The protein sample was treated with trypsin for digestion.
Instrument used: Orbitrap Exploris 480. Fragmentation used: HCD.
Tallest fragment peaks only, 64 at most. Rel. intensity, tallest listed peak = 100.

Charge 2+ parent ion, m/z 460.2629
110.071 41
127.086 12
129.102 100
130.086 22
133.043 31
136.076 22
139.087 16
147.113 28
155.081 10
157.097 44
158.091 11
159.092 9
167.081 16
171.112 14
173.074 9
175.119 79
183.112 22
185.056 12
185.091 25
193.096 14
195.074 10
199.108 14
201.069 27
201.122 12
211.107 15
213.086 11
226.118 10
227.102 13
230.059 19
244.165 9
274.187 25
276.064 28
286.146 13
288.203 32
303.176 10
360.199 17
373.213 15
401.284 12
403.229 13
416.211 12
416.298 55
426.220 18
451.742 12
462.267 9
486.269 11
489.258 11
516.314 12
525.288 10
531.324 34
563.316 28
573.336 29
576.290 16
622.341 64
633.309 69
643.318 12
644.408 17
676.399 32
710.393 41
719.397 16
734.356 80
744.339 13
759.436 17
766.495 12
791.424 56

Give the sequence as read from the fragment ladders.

Since the precursor at m/z 460.2629 has charge 2+, its neutral mass is 918.511 Da.

y ladder, read from the C-terminal end, beginning with water plus a proton (19.018):
y1 175.119: +156.101 = R
y2 288.203: +113.084 = L/I
y4 462.267: +174.064 = maybe S + S
y5 563.316: +101.049 = T
y6 676.399: +113.083 = L/I
y7 791.424: +115.025 = D
Intact peptide (MH+) less the final y ion: 128.09 = K

Together the steps give KDLT{174.064}LR, with each open stretch written as its mass. Each L may be isoleucine.

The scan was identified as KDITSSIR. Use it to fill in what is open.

- SS: calculated 174.064, observed 174.064
The whole peptide comes to 918.513 Da, against 918.511 measured.

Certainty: 99%
Fragment annotation: y1 = 175.119, y7 = 791.424, y6 = 676.399, y2 = 288.203, y5 = 563.316, b7^2+ = 373.213, b2-NH3 = 227.102, y1-NH3 = 158.091, b2-H2O = 226.118, y4 = 462.267
Probably mixed in: SPTGSWQR [z=2] - b2 = 185.091, y2 = 303.176, y3 = 489.258, y4 = 576.290, y5 = 633.309, y6 = 734.356